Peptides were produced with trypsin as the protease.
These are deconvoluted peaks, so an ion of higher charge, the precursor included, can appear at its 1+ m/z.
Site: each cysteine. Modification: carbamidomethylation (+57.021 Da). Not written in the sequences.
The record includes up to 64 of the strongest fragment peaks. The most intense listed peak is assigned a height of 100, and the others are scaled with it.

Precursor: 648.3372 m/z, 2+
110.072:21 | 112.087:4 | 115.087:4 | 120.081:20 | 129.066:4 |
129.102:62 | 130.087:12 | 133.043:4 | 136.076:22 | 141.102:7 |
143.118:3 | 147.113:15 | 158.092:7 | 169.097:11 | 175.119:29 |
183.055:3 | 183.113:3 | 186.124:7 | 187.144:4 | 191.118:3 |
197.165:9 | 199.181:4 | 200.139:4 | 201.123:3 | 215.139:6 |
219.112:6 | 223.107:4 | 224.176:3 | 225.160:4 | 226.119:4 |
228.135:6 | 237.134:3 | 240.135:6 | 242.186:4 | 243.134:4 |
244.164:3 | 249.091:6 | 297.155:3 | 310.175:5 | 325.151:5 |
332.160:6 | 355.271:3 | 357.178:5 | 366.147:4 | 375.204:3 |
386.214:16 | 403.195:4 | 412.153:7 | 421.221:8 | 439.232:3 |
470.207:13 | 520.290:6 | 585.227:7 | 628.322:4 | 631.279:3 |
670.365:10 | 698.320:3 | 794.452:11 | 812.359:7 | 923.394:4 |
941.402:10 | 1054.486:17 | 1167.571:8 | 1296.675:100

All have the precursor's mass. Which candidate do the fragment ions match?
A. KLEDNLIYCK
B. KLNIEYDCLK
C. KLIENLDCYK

C
Tally of matched b and y ions: 5 for A, 5 for B and 10 for C.

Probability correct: 99%
Peaks accounted for:
y1 +K 147.113
y2 +Y 310.175
y3 +C 470.207
y5 +LD 698.320
y6 +N 812.359
y7 +E 941.402
y8 +I 1054.486
y9 +L 1167.571
b2 +KL 242.186
b3 +I 355.271
y1-H2O 129.102
y1-NH3 130.087
y7-H2O 923.394
b2-H2O 224.176
b2-NH3 225.160
IEN internal 357.178
Imm-C(cam) 133.043
Imm-Y 136.076